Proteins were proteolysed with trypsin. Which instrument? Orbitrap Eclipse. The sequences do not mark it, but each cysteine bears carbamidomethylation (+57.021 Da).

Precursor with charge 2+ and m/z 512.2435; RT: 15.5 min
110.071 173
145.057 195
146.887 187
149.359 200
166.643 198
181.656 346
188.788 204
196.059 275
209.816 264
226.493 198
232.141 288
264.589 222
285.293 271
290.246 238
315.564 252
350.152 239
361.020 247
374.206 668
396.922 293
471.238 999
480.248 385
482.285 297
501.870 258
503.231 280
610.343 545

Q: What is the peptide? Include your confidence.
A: EM[Oxidation]HQHLGR (very high, 98%)

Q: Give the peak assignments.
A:
- immonium H, 110.071
- y2, 232.141
- y6(2+), 374.206
- y4, 482.285
- precursor-18(2+), 503.231
- y5, 610.343